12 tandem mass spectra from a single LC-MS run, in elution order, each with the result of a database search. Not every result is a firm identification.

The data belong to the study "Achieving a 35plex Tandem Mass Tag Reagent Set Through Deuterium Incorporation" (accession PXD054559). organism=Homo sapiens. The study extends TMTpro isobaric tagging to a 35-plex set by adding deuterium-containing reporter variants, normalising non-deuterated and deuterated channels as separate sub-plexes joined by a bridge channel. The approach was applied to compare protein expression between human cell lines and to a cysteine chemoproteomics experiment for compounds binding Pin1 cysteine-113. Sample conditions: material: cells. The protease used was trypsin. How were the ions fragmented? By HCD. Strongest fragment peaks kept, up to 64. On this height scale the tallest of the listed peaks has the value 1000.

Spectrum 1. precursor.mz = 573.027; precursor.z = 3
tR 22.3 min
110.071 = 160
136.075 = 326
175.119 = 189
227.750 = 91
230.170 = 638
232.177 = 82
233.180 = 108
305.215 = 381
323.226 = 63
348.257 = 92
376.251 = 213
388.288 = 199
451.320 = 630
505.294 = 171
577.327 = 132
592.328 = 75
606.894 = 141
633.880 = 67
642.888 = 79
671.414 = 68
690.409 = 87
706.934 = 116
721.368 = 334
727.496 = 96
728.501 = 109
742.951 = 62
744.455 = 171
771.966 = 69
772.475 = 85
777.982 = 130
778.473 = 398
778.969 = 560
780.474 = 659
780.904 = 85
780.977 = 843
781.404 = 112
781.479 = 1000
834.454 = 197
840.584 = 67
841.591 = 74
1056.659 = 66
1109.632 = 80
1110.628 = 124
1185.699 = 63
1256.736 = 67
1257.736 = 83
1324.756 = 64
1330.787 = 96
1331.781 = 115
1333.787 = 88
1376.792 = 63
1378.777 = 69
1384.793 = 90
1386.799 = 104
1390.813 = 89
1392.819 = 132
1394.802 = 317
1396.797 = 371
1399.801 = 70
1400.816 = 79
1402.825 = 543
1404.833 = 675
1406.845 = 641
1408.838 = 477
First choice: (+304.21)-AESEIK(+304.21)K(+304.21) - strong
Protein: Rab GTPase-activating protein 1 (RABGAP1, Q9Y3P9) | Protein's organism: Homo sapiens | Observed mass: 1716.059 Da | Order taken from the database: none
What each peak is: 305.22 -> whole tag, 348.26 -> a1+, 376.25 -> b1+, 451.32 -> y1+, 505.29 -> b2+, 592.33 -> b3+, 606.89 -> y5++, 633.88 -> b6++, 671.41 -> y6++, 721.37 -> b4+, 834.45 -> b5+

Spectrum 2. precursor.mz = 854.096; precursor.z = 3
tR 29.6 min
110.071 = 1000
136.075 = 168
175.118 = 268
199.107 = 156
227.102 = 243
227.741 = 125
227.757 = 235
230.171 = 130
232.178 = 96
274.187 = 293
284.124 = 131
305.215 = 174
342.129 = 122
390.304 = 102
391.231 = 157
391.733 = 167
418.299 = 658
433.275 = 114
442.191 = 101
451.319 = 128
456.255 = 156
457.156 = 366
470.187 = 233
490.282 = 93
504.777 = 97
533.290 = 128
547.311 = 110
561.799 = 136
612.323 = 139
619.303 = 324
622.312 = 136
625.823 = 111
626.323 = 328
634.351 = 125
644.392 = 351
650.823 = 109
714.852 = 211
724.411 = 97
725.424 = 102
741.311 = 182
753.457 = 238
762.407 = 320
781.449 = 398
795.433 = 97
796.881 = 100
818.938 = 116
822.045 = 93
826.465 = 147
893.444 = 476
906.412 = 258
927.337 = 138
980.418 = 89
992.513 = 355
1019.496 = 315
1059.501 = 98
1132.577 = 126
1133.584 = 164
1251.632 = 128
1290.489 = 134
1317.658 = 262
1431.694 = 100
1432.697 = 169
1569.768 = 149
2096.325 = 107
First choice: (+304.21)-QNSQMVHNGQIIATDSEEVR - very strong
Protein: Zinc finger CCHC domain-containing protein 9 (ZCCHC9, Q8N567) | Protein's organism: Homo sapiens | Observed mass: 2559.266 Da | Order taken from the database: A13-D15, S16-E18
What each peak is: 110.07 -> imm(H), 175.12 -> y1+, 274.19 -> y2+, 305.22 -> whole tag, 433.28 -> b1+, 547.31 -> b2+, 619.30 -> y5+, 622.31 -> b8++, 634.35 -> b3+, 650.82 -> b9++, 714.85 -> b10++, 762.41 -> b4+, 818.94 -> b12-H2O++, 893.44 -> b5+, 906.41 -> y8+, 992.51 -> b6+, 1019.50 -> y9+, 1132.58 -> y10+, 1133.58 -> y10+ M+1, 1317.66 -> y12+, 1431.69 -> y13+, 1432.70 -> y13+ M+1

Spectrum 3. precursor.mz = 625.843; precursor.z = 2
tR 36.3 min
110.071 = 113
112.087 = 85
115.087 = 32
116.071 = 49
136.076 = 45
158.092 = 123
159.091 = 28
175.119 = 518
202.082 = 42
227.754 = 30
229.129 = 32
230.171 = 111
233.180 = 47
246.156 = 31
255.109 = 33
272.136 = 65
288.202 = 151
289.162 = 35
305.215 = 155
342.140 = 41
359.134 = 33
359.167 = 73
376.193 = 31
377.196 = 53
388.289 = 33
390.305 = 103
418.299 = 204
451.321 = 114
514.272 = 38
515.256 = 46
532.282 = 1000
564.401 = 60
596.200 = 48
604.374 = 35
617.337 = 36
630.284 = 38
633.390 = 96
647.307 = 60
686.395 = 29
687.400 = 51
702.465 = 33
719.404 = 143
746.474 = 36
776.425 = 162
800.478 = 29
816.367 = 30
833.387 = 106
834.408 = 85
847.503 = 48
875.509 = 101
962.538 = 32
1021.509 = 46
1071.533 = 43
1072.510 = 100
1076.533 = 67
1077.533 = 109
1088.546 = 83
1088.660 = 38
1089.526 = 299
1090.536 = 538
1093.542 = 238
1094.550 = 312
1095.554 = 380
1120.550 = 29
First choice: (+304.21)-LWDGVSNR - very strong
Protein: Cleavage stimulation factor subunit 1 (CSTF1, Q05048) | Protein's organism: Homo sapiens | Observed mass: 1249.671 Da | Order taken from the database: none
What each peak is: 112.09 -> imm(R-NH3), 158.09 -> y1-NH3+, 159.09 -> imm(W), 175.12 -> y1+, 202.08 -> int. SN, 229.13 -> y4-H2O++, 272.14 -> y2-NH3+, 289.16 -> y2+, 305.22 -> whole tag, 359.13 -> int. WDG, 359.17 -> y3-NH3+, 376.19 -> y3+, 390.31 -> a1+, 418.30 -> b1+, 514.27 -> y5-H2O+, 515.26 -> y5-NH3+, 532.28 -> y5+, 604.37 -> b2+, 617.34 -> prec-NH3++, 630.28 -> y6-NH3+, 647.31 -> y6+, 719.40 -> b3+, 776.43 -> b4+, 816.37 -> y7-NH3+, 833.39 -> y7+, 962.54 -> b6+

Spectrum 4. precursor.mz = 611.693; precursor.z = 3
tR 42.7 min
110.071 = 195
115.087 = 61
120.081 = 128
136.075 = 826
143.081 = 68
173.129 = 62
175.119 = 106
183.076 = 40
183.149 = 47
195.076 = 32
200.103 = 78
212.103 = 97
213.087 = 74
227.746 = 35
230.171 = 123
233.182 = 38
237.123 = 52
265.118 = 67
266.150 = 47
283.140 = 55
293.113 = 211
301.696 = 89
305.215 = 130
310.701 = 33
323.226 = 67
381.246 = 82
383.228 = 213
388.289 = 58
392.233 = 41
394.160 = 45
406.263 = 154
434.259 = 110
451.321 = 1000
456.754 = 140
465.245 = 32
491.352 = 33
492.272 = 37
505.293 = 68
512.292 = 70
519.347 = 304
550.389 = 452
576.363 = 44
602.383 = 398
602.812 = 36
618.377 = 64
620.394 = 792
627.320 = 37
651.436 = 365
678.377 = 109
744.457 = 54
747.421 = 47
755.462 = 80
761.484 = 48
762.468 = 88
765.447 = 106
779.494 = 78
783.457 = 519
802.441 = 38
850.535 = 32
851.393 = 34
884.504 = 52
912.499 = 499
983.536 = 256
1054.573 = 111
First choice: (+304.21)-TITYEAAQTVK(+304.21) - very strong
Protein: Isoform 4 of Protein 4.1 (EPB41, P11171-4) | Protein's organism: Homo sapiens | Observed mass: 1832.057 Da | Order taken from the database: none
What each peak is: 115.09 -> int. AA-CO, 136.08 -> imm(Y), 143.08 -> int. AA, 200.10 -> int. AQ, 237.12 -> int. TY-CO, 265.12 -> int. TY, 293.11 -> int. YE, 305.22 -> whole tag, 381.25 -> y4-H2O++, 394.16 -> int. TYE, 406.26 -> b1+, 451.32 -> y1+, 491.35 -> a2+, 519.35 -> b2+, 550.39 -> y2+, 602.38 -> b3-H2O+, 620.39 -> b3+, 651.44 -> y3+, 755.46 -> a4+, 761.48 -> y4-H2O+, 762.47 -> y4-NH3+, 765.45 -> b4-H2O+, 779.49 -> y4+, 783.46 -> b4+, 850.54 -> y5+, 884.50 -> a5+, 912.50 -> b5+, 983.54 -> b6+, 1054.57 -> b7+

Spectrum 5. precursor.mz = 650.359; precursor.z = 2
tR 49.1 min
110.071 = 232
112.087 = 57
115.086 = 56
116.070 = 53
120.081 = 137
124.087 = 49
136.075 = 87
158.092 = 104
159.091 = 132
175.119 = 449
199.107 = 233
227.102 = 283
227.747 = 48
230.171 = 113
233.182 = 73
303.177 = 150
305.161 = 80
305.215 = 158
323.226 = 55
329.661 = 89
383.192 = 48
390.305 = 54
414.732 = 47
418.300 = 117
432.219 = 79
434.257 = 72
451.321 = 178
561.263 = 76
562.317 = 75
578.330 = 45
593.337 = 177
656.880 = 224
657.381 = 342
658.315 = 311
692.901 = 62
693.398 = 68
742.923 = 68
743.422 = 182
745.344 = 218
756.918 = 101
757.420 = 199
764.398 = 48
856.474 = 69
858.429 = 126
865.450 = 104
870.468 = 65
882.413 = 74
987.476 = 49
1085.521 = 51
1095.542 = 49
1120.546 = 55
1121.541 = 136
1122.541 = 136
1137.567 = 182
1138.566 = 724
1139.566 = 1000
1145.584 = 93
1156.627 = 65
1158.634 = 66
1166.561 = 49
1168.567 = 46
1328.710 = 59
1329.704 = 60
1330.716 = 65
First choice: (+304.21)-LC(+57.02)EGTLFR - very strong
Protein: Engulfment and cell motility protein 3 (ELMO3, Q96BJ8) | Protein's organism: Homo sapiens | Observed mass: 1298.703 Da | Order taken from the database: L6-F7
What each peak is: 112.09 -> imm(R-NH3), 120.08 -> imm(F), 158.09 -> y1-NH3+, 175.12 -> y1+, 305.16 -> y2-NH3+, 305.22 -> whole tag, 390.31 -> a1+, 418.30 -> b1+, 578.33 -> b2+, 593.34 -> y5+, 764.40 -> b4+, 865.45 -> b5+, 882.41 -> y7+

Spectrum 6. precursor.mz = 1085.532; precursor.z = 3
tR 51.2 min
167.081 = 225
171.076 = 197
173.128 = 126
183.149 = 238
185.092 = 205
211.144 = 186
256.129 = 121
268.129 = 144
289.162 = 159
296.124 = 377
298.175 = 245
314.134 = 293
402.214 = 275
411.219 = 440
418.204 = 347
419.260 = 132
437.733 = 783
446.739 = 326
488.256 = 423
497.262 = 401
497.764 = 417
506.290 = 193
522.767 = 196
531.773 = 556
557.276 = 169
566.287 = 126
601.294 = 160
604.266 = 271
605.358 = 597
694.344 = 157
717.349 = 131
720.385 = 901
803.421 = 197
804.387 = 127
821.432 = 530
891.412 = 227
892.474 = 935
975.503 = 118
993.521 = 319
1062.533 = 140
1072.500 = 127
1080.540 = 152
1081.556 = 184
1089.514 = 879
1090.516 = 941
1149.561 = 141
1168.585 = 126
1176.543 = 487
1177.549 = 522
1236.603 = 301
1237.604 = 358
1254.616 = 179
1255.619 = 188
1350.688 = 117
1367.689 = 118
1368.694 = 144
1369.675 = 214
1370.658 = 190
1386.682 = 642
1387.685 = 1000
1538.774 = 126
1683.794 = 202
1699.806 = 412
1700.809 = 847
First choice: (+304.21)-NSVDTATSSSLSTPSEPLSPTSSLGEERN - very strong
Protein: Glycogen [starch] synthase, muscle (GYS1, P13807) | Protein's organism: Homo sapiens | Observed mass: 3253.574 Da | Order taken from the database: S12-T13, P14-E16, P17-L18, P20-T21, G25-E26, R28-N29
What each peak is: 167.08 -> int. PS-H2O, 183.15 -> int. PL-CO, 185.09 -> int. PS, 211.14 -> int. PL, 289.16 -> y2+, 296.12 -> int. PSE-H2O, 298.18 -> int. PLS, 314.13 -> int. PSE, 418.20 -> y3+, 419.26 -> b1+, 506.29 -> b2+, 604.27 -> y5+, 605.36 -> b3+, 717.35 -> y6+, 720.39 -> b4+, 803.42 -> b5-H2O+, 804.39 -> y7+, 821.43 -> b5+, 891.41 -> y8+, 892.47 -> b6+, 975.50 -> b7-H2O+, 993.52 -> b7+, 1062.53 -> b8-H2O+, 1072.50 -> y10-NH3+, 1080.54 -> b8+, 1089.51 -> y10+, 1090.52 -> y10+ M+1, 1149.56 -> b9-H2O+, 1176.54 -> y11+, 1177.55 -> y11+ M+1, 1236.60 -> b10-H2O+, 1237.60 -> b10-NH3+, 1254.62 -> b10+, 1255.62 -> b10+ M+1, 1350.69 -> b11-NH3+, 1367.69 -> b11+, 1368.69 -> y13-H2O+, 1369.68 -> y13-NH3+, 1386.68 -> y13+, 1387.69 -> y13+ M+1, 1538.77 -> b13-NH3+, 1699.81 -> y16+

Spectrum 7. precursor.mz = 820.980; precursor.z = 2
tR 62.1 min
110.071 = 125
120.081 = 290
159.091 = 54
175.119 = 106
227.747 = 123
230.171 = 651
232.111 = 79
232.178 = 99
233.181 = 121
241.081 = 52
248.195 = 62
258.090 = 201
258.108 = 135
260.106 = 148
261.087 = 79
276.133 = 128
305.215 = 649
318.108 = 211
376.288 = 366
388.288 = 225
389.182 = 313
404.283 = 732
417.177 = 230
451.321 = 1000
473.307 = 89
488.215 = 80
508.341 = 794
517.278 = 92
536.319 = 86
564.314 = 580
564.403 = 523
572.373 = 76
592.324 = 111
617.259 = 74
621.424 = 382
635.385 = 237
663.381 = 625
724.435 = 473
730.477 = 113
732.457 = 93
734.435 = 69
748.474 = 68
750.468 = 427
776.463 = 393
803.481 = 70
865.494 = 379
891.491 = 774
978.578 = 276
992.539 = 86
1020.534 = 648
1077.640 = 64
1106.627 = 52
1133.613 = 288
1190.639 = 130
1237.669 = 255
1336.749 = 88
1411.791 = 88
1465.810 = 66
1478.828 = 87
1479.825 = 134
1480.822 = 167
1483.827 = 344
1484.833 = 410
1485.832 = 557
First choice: (+304.21)-VC(+57.02)VIDEIGK(+304.21) - very strong
Protein: Cancer-related nucleoside-triphosphatase (NTPCR, Q9BSD7) | Protein's organism: Homo sapiens | Observed mass: 1639.945 Da | Order taken from the database: none
What each peak is: 232.11 -> int. C(+57.02)V-CO, 260.11 -> int. C(+57.02)V, 305.22 -> whole tag, 376.29 -> a1+, 404.28 -> b1+, 451.32 -> y1+, 488.22 -> int. C(+57.02)VID, 508.34 -> y2+, 536.32 -> a2+, 564.31 -> b2+, 621.42 -> y3+, 635.39 -> a3+, 663.38 -> b3+, 732.46 -> y4-H2O+, 748.47 -> a4+, 750.47 -> y4+, 776.46 -> b4+, 865.49 -> y5+, 891.49 -> b5+, 978.58 -> y6+, 992.54 -> a6+, 1020.53 -> b6+, 1077.64 -> y7+, 1133.61 -> b7+, 1190.64 -> b8+, 1237.67 -> y8+

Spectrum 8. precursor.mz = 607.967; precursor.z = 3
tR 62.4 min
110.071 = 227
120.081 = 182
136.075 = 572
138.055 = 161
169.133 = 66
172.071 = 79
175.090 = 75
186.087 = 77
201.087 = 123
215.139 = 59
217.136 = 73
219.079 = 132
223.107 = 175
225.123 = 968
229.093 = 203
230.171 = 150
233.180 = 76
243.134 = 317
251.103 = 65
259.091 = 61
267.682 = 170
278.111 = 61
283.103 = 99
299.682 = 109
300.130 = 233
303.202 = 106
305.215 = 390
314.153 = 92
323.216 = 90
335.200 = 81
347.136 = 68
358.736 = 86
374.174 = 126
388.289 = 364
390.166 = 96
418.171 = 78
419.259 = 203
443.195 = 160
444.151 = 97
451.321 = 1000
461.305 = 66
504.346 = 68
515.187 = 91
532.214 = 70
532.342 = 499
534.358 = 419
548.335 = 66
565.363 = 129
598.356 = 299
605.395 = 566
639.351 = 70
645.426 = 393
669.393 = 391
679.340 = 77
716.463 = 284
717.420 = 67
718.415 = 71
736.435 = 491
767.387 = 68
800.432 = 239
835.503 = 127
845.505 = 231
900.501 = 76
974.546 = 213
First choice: (+42.01)-SIMSYNGGAVMAM(+15.99)K(+304.21) - strong
Protein: Proteasome subunit beta type-3 (PSMB3, P49720) | Protein's organism: Homo sapiens | Observed mass: 1820.879 Da | Order taken from the database: S1-I2, S4-V10
What each peak is: 136.08 -> imm(Y), 186.09 -> int. GGA, 215.14 -> a2+, 225.12 -> b2-H2O+, 229.09 -> int. NGG, 243.13 -> b2+, 267.68 -> y2-CH4SO++, 299.68 -> y2++, 300.13 -> int. NGGA, 303.20 -> y3-CH4SO++, 305.22 -> whole tag, 335.20 -> y3++, 374.17 -> b3+, 443.20 -> b4-H2O+, 451.32 -> y1+, 534.36 -> y2-CH4SO+, 598.36 -> y2+, 605.40 -> y3-CH4SO+, 669.39 -> y3+, 736.44 -> y4-CH4SO+, 800.43 -> y4+, 835.50 -> y5-CH4SO+

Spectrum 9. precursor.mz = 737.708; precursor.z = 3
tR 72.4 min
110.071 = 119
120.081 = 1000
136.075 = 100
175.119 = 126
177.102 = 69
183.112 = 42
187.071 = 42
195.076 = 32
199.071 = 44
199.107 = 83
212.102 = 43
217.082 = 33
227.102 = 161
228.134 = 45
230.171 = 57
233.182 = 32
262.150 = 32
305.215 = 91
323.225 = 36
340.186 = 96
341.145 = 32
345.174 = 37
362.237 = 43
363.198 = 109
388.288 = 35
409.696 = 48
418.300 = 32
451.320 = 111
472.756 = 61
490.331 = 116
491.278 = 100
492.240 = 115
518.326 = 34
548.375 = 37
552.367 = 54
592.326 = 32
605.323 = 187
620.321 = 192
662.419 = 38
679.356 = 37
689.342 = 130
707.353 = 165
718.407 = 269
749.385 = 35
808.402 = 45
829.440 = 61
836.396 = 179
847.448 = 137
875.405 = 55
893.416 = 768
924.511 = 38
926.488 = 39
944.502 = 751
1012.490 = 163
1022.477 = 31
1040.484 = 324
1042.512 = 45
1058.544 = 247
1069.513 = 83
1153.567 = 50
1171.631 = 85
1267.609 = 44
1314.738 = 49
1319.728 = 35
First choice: (+304.21)-GEESEGFLNPELLETSR - very strong
Protein: E3 ubiquitin-protein ligase RBBP6 (RBBP6, Q7Z6E9) | Protein's organism: Homo sapiens | Observed mass: 2210.102 Da | Order taken from the database: none
What each peak is: 120.08 -> imm(F), 175.12 -> y1+, 187.07 -> int. EG, 199.07 -> int. ES-H2O, 199.11 -> int. PE-CO, 212.10 -> int. NP, 217.08 -> int. ES, 227.10 -> int. PE, 228.13 -> int. LN, 262.15 -> y2+, 305.22 -> whole tag, 340.19 -> int. PEL, 341.15 -> int. NPE, 362.24 -> b1+, 363.20 -> y3+, 472.76 -> y8++, 491.28 -> b2+, 492.24 -> y4+, 592.33 -> a3+, 605.32 -> y5+, 620.32 -> b3+, 679.36 -> y12-H2O++, 689.34 -> b4-H2O+, 707.35 -> b4+, 718.41 -> y6+, 808.40 -> a5+, 829.44 -> y7-H2O+, 836.40 -> b5+, 847.45 -> y7+, 875.41 -> b6-H2O+, 893.42 -> b6+, 926.49 -> y8-H2O+, 944.50 -> y8+, 1012.49 -> a7+, 1022.48 -> b7-H2O+, 1040.48 -> b7+, 1058.54 -> y9+, 1153.57 -> b8+, 1171.63 -> y10+, 1267.61 -> b9+

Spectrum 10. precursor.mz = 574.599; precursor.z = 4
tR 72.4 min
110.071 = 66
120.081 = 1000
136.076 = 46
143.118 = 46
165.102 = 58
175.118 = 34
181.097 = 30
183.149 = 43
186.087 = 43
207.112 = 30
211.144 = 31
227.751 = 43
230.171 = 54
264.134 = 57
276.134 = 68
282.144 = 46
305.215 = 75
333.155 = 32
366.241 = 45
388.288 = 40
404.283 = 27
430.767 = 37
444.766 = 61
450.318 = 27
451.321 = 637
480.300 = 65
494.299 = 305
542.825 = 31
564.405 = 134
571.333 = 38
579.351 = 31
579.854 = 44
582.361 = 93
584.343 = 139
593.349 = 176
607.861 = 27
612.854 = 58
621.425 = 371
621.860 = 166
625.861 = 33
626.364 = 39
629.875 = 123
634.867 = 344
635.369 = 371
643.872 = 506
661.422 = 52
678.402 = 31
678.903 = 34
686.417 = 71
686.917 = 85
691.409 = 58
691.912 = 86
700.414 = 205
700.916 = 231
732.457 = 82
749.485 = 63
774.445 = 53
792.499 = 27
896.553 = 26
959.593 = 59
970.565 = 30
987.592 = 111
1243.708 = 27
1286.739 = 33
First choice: (+304.21)-SRPGSVVPTTLFQGIK(+304.21) - very strong
Protein: Ubiquitin carboxyl-terminal hydrolase 33 (USP33, Q8TEY7) | Protein's organism: Homo sapiens | Observed mass: 2294.367 Da | Order taken from the database: S1-V6
What each peak is: 120.08 -> imm(F), 186.09 -> int. QG, 276.13 -> int. FQ, 305.22 -> whole tag, 333.16 -> int. FQG, 444.77 -> b6++, 451.32 -> y1+, 494.30 -> b7++, 542.83 -> b8++, 564.41 -> y2+, 584.34 -> b9-H2O++, 593.35 -> b9++, 621.43 -> y3+, 634.87 -> b10-H2O++, 635.37 -> b10-H2O++ M+1, 643.87 -> b10++, 691.41 -> b11-H2O++, 691.91 -> b11-H2O++ M+1, 700.41 -> b11++, 700.92 -> b11++ M+1, 732.46 -> y4-NH3+, 749.49 -> y4+, 896.55 -> y5+, 959.59 -> a7+, 970.57 -> b7-NH3+, 987.59 -> b7+, 1286.74 -> b10+

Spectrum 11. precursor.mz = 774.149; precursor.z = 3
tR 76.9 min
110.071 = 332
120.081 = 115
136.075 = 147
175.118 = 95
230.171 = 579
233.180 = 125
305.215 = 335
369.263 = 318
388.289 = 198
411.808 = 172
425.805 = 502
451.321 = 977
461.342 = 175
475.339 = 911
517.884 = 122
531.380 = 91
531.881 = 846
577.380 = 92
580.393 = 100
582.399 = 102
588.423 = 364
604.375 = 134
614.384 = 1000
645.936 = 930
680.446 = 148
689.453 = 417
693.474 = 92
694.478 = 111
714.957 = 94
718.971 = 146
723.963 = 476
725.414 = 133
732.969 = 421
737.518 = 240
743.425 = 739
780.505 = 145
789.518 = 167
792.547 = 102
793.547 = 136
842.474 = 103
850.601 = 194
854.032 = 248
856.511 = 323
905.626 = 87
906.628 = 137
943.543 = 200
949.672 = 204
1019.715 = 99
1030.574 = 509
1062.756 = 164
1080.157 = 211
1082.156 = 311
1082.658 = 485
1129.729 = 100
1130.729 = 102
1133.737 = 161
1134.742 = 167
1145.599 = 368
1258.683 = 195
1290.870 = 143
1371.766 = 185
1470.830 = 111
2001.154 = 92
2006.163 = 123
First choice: (+304.21)-K(+304.21)VILIVGFMEMK(+304.21) - moderate; (+304.21)-K(+304.21)IVLIVGFMEMK(+304.21) - very weak
The order of two neighbouring residues is in doubt.
Observed mass: 2319.425 Da
What each peak is, assuming the first: 120.08 -> imm(F), 305.22 -> whole tag, 369.26 -> b1++, 451.32 -> y1+, 475.34 -> b3++, 531.88 -> b4++, 588.42 -> b5++, 737.52 -> b1+, 949.67 -> b3+, 1062.76 -> b4+, 1145.60 -> y7+, 1258.68 -> y8+, 1371.77 -> y9+

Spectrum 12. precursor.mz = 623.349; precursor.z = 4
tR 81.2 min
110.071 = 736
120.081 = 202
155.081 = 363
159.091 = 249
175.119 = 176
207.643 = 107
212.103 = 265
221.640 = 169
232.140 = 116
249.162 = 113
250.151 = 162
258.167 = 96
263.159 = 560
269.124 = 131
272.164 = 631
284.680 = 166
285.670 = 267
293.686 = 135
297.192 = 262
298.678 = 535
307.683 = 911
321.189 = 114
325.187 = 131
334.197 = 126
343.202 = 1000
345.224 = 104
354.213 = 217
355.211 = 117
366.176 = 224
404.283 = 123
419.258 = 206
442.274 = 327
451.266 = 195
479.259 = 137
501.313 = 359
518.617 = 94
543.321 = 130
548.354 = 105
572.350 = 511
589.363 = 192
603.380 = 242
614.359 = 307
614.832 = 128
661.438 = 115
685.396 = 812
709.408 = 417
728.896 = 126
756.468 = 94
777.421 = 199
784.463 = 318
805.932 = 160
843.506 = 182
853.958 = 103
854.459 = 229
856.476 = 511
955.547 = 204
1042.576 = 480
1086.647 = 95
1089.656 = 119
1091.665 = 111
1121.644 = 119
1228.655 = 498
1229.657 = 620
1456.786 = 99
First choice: (+304.21)-HTAAVPGPGGIWSVFHAGVIGR - very strong
Protein: Integrator complex subunit 5 (INTS5, Q6P9B9) | Protein's organism: Homo sapiens | Observed mass: 2489.367 Da | Order taken from the database: P6-I11, G18-V19
What each peak is: 110.07 -> imm(H), 120.08 -> imm(F), 155.08 -> int. PG, 159.09 -> imm(W), 175.12 -> y1+, 212.10 -> int. GPG, 221.64 -> b1++, 232.14 -> y2+, 263.16 -> b2-H2O++, 269.12 -> int. GPGG, 272.16 -> b2++, 298.68 -> b3-H2O++, 307.68 -> b3++, 325.19 -> int. AVPG, 334.20 -> b4-H2O++, 343.20 -> b4++, 345.22 -> y3+, 355.21 -> y7++, 366.18 -> int. PGPGG, 442.27 -> b1+, 479.26 -> int. PGPGGI, 501.31 -> y5+, 543.32 -> b2+, 572.35 -> y6+, 614.36 -> b3+, 614.83 -> y11++, 685.40 -> b4+, 709.41 -> y7+, 756.47 -> a5+, 784.46 -> b5+, 853.96 -> y17++, 856.48 -> y8+, 955.55 -> y9+, 1042.58 -> y10+, 1228.66 -> y11+, 1229.66 -> y11+ M+1